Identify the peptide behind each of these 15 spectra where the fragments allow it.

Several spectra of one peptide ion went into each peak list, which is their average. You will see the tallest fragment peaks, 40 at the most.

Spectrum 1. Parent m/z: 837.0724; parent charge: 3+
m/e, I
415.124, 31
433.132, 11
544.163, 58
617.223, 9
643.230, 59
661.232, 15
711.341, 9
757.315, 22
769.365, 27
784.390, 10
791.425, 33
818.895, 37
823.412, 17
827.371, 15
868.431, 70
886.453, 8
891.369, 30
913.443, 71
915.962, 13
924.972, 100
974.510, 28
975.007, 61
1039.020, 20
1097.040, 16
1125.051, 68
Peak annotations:
913.443	y8
769.365	y14++
818.895	y15++ +V
868.431	y16++ +V
924.972	y17++ +I
974.510	y18++ +V
1039.020	y19++ +E
1125.051	y21++ +GD
433.132	b4
661.232	b6 +EV
915.962	y17-H2O++
415.124	b4-H2O
544.163	b5-H2O
643.230	b6-H2O
975.007	y18++ isotope
Assignment: EMGDEVIVVTTHEGVPQEFHGAK [90%]
Theoretical neutral mass: 2508.1955 Da

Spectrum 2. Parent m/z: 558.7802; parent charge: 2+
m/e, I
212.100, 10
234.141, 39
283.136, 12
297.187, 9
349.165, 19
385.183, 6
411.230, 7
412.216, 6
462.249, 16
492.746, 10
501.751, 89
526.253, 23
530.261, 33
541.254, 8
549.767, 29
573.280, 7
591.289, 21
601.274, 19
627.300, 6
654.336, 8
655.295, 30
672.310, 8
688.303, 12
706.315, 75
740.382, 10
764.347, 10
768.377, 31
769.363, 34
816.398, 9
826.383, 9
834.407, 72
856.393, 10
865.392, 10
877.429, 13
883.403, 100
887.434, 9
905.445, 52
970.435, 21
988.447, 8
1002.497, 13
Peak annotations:
234.141	y2 +SK
349.165	y3 +D
462.249	y4 +L
591.289	y5 +E
706.315	y6 +D
834.407	y7 +K
905.445	y8 +A
1002.497	y9 +P
501.751	y9++
530.261	y10++ +G
212.100	b3 +GGP
283.136	b4 +A
411.230	b5 +K
526.253	b6 +D
655.295	b7 +E
768.377	b8 +L
883.403	b9 +D
970.435	b10 +S
573.280	y5-H2O
688.303	y6-H2O
816.398	y7-H2O
887.434	y8-H2O
492.746	y9-H2O++
865.392	b9-H2O
627.300	a7
740.382	a8
549.767	prec-H2O++
297.187	int PAK
412.216	int PAKD
541.254	int PAKDE
654.336	int PAKDEL
Assignment: GGPAKDELDSK [99%]
Theoretical neutral mass: 1115.5459 Da

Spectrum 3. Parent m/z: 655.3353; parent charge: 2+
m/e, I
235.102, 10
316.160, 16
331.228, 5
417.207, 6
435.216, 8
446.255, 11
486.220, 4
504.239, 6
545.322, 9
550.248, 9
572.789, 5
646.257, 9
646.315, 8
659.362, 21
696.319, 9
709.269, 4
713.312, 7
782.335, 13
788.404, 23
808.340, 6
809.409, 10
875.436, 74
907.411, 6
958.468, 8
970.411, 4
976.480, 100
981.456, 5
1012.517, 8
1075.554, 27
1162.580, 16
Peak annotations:
331.228	y3 +LAK
446.255	y4 +D
545.322	y5 +V
659.362	y6 +N
788.404	y7 +E
875.436	y8 +S
976.480	y9 +T
1075.554	y10 +V
1162.580	y11 +S
235.102	b2 +FS
435.216	b4 +VT
958.468	y9-H2O
572.789	y11-H2O++
316.160	b3-H2O
417.207	b4-H2O
504.239	b5-H2O
646.315	prec-H2O++
Assignment: FSVTSENVDLAK [99%]
Theoretical neutral mass: 1308.6561 Da

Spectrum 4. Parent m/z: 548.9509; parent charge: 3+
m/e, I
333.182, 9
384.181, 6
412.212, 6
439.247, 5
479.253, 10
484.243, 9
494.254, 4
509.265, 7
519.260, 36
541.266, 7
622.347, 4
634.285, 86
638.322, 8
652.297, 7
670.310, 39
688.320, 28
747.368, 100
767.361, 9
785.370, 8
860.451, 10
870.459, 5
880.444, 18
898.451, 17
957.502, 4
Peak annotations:
333.182	y3 +SAR
519.260	y4 +W
634.285	y5 +D
747.368	y6 +L
860.451	y7 +I
957.502	y8 +P
479.253	y8++
688.320	b6
785.370	b7 +P
898.451	b8 +I
484.243	b4-H2O
541.266	b5-H2O
670.310	b6-H2O
767.361	b7-H2O
384.181	b7-H2O++
880.444	b8-H2O
870.459	a8
412.212	int KPGE
439.247	int PILD
494.254	int PGEPI
Assignment: EFKPGEPILDWSAR [90%]
Theoretical neutral mass: 1643.8308 Da

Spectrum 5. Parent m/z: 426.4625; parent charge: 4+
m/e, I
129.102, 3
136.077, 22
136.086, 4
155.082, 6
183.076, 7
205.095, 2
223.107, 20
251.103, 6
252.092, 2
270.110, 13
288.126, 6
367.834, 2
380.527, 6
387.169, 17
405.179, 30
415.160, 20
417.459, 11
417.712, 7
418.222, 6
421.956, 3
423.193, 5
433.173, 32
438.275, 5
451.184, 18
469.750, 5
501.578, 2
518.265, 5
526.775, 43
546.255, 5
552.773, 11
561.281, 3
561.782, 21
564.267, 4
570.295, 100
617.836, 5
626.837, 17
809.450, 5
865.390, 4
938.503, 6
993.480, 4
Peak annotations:
438.275	y3 +YKK
809.450	y6 +NEK
938.503	y7 +E
469.750	y7++
526.775	y8++ +N
570.295	y9++ +S
380.527	y9+++
626.837	y10++ +L
418.222	y10+++
501.578	y12+++ +SY
288.126	b3 +EAS
451.184	b4 +Y
564.267	b5 +L
129.102	y1-H2O
518.265	y8-NH3++
561.281	y9-H2O++
561.782	y9-NH3++
617.836	y10-H2O++
183.076	b2-H2O
270.110	b3-H2O
433.173	b4-H2O
546.255	b5-H2O
423.193	a4
421.956	prec-H2O++++
223.107	int SY-CO
251.103	int SY
136.077	imm. Y
Assignment: EASYLSNENEKYKK [99%]
Theoretical neutral mass: 1701.8210 Da

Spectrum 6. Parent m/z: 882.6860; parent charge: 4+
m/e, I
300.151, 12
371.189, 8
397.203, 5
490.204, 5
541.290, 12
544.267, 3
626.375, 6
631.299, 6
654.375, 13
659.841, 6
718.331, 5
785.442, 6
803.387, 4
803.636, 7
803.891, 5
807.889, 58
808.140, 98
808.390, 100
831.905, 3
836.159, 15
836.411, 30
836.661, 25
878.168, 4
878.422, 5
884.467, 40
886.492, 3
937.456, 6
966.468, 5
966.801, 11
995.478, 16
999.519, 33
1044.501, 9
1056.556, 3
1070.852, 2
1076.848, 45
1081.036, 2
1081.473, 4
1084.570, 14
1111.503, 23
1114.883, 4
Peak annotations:
785.442	y7
886.492	y8 +T
659.841	y12++
1081.036	y20++
937.456	y26+++
966.468	y27+++ +S
995.478	y28+++ +S
1044.501	y29+++ +F
1076.848	y30+++ +P
807.889	y30++++
836.159	y31++++ +L
300.151	b3 +GEL
397.203	b4 +P
544.267	b5 +F
631.299	b6 +S
718.331	b7 +S
878.168	prec-H2O++++
878.422	prec-NH3++++
808.140	y30++++ isotope
808.390	y30++++ 2nd isotope
836.411	y31++++ isotope
836.661	y31++++ 2nd isotope
966.801	y27+++ isotope
Assignment: GELPFSSPC(+57.02)VVGHEITGEVVDHGTHTPAEIISR [90%]
Theoretical neutral mass: 3526.7151 Da

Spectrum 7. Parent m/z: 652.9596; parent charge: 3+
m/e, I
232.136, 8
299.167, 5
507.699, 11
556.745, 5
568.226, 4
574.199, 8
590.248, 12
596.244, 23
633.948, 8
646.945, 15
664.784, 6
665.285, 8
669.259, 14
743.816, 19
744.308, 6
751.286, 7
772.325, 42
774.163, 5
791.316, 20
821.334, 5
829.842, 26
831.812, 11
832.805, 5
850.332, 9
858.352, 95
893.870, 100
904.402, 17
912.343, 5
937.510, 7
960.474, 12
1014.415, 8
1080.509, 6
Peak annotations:
232.136	y2 +GR
590.248	y5 +NEN(+0.98)
791.316	y7 +SN
904.402	y8 +L
556.745	y10++ +AH
664.784	y12++ +DT
743.816	y14++ +SA
772.325	y15++ +G
829.842	y16++ +D
858.352	y17++ +G
893.870	y18++ +A
596.244	y18+++
633.948	y19+++ +L
299.167	b4
744.308	b9
821.334	y16-NH3++
646.945	prec-H2O+++
665.285	y12++ isotope
Assignment: GLAGDGSADTAHLSNNEN(+0.98)GR [90%]; GLAGDGSADTAHLSNN(+0.98)ENGR [10%]
Localization is not certain.
Theoretical neutral mass: 1955.8569 Da

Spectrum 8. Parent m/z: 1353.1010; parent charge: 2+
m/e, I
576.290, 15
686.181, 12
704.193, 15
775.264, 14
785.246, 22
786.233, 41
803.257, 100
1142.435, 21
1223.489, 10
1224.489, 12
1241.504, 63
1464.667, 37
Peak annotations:
576.290	y5
1464.667	y13
704.193	b6
803.257	b7 +V
1142.435	b10 +PEL
1241.504	b11 +V
686.181	b6-H2O
785.246	b7-H2O
786.233	b7-NH3
1223.489	b11-H2O
775.264	a7
1224.489	b11-H2O isotope
Assignment: EDNDDDVPELVPGETFEEVAQETK [60%]

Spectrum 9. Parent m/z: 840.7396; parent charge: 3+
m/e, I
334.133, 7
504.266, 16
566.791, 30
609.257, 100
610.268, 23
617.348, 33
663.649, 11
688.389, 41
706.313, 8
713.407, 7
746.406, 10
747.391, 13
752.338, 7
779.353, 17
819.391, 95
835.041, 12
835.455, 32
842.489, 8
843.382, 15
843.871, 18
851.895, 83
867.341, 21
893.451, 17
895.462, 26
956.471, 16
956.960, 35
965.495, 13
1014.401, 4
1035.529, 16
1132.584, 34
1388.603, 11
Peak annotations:
504.266	y4
617.348	y5 +L
688.389	y6 +A
835.455	y7 +F
1035.529	y9 +AE
1132.584	y10 +P
566.791	y10++
956.471	y17++
334.133	b3 +FAD
609.257	b6 +FGA
706.313	b7 +P
819.391	b8 +I
1388.603	b13
835.041	prec-NH3+++
610.268	b6 isotope
956.960	y17++ isotope
Assignment: FADFGAPIPDNENPAEFALDTIR [90%]
Theoretical neutral mass: 2519.1969 Da

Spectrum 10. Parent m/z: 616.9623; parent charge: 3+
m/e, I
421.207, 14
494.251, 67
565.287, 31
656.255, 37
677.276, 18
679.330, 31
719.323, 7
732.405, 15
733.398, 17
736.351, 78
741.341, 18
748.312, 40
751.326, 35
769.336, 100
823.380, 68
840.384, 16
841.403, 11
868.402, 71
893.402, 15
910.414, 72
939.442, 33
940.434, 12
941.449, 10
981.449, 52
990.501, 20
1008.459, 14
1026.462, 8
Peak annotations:
494.251	y4
565.287	y5 +A
679.330	y6 +N
736.351	y7 +G
823.380	y8 +S
910.414	y9 +S
981.449	y10 +A
656.255	b7
769.336	b8 +L
868.402	b9 +V
939.442	b10 +A
1026.462	b11 +S
719.323	y7-NH3
751.326	b8-H2O
1008.459	b11-H2O
741.341	a8
940.434	b10 isotope
941.449	b10 2nd isotope
Assignment: GSESHGTLVASSGNAPSYK [99%]
Theoretical neutral mass: 1847.8650 Da

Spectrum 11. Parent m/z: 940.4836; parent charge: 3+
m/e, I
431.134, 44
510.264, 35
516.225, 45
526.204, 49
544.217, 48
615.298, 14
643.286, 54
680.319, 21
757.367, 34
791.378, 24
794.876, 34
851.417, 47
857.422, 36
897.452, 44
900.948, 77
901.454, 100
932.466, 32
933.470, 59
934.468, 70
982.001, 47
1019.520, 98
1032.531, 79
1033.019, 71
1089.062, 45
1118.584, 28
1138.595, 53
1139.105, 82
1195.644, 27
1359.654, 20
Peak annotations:
1019.520	y8
510.264	y8++
1118.584	y9 +V
932.466	y16++
982.001	y17++ +V
1032.531	y18++ +T
1089.062	y19++ +L
1138.595	y20++ +V
897.452	y24+++
431.134	b4
544.217	b5 +I
643.286	b6 +V
857.422	b8 +LT
794.876	b15++
851.417	b16++ +I
900.948	b17++ +V
526.204	b5-H2O
516.225	a5
615.298	a6
934.468	prec-H2O+++
901.454	b17++ isotope
1033.019	y18++ isotope
1139.105	y20++ isotope
Assignment: EGDEIVLTVAEHHSAIVPWQFVSQK [90%]
Theoretical neutral mass: 2818.4290 Da

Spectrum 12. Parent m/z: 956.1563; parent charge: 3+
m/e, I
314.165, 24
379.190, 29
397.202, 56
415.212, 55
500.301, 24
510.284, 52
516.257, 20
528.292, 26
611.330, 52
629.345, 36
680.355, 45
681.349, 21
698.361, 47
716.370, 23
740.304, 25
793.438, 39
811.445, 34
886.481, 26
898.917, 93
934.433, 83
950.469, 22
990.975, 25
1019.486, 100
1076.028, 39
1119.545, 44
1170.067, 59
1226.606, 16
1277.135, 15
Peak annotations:
740.304	y6
898.917	y15++
934.433	y16++ +A
990.975	y17++ +I
1019.486	y18++ +G
1076.028	y19++ +L
1119.545	y20++ +S
1170.067	y21++ +T
1226.606	y22++ +L
1277.135	y23++ +T
314.165	b3 +EAL
415.212	b4 +T
528.292	b5 +L
629.345	b6 +T
716.370	b7 +S
886.481	b9 +LG
397.202	b4-H2O
510.284	b5-H2O
611.330	b6-H2O
698.361	b7-H2O
811.445	b8-H2O
500.301	a5
950.469	prec-NH3+++
Assignment: EALTLTSLGIAPQFVTFTHVTM(+15.99)ESEK [90%]
Theoretical neutral mass: 2865.4470 Da

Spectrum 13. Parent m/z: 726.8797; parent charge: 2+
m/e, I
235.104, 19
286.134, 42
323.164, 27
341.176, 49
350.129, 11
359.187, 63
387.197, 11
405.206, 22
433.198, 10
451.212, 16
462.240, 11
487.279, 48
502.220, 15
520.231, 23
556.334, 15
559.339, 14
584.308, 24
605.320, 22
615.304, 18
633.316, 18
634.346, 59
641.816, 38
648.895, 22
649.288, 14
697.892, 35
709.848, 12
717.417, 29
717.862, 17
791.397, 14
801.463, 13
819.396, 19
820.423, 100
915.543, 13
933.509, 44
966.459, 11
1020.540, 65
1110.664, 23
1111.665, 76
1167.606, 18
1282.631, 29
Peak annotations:
359.187	y3 +PDK
487.279	y4 +K
634.346	y5 +F
820.423	y6 +W
933.509	y7 +L
1020.540	y8 +S
1167.606	y9 +F
584.308	y9++
1282.631	y10 +D
641.816	y10++
286.134	b3 +GID
433.198	b4 +F
520.231	b5 +S
633.316	b6 +L
819.396	b7 +W
966.459	b8 +F
341.176	y3-H2O
502.220	b5-H2O
615.304	b6-H2O
405.206	a4
605.320	a6
791.397	a7
717.862	prec-H2O++
235.104	int FS
350.129	int DFS
387.197	int SLW
462.240	int WFK
Assignment: GIDFSLWFKPDK [99%]
Theoretical neutral mass: 1451.7449 Da

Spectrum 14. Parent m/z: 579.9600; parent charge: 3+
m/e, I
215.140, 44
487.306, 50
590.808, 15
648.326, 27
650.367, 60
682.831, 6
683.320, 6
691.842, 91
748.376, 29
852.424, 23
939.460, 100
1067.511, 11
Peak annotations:
487.306	y4
650.367	y5 +Y
852.424	y7 +SD
939.460	y8 +S
1067.511	y9 +Q
590.808	y10++ +L
648.326	y11++ +D
691.842	y12++ +S
748.376	y13++ +L
682.831	y12-H2O++
683.320	y12-NH3++
215.140	a2
Assignment: ELLSDLQSSDYPSKR [99%]
Theoretical neutral mass: 1736.8581 Da

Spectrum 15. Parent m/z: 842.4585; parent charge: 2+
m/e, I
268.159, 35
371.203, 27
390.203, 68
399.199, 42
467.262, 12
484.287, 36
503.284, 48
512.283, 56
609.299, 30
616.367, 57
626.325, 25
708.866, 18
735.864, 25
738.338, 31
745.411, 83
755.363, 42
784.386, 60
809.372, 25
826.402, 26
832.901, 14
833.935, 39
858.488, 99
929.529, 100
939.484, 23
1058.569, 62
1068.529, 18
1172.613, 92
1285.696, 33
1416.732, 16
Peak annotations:
390.203	y3 +SQR
503.284	y4 +L
616.367	y5 +L
745.411	y6 +E
858.488	y7 +L
929.529	y8 +A
1058.569	y9 +E
1172.613	y10 +N
1285.696	y11 +L
1416.732	y12 +M
708.866	y12++
268.159	b3 +GPI
399.199	b4 +M
512.283	b5 +L
626.325	b6 +N
755.363	b7 +E
826.402	b8 +A
939.484	b9 +L
1068.529	b10 +E
609.299	b6-NH3
738.338	b7-NH3
809.372	b8-NH3
371.203	a4
484.287	a5
833.935	prec-NH3++
Assignment: GPIMLNEALELLSQR [99%]
Theoretical neutral mass: 1682.9025 Da

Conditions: The sample under study is from Zea mays. For these spectra the fragmentation method was CID.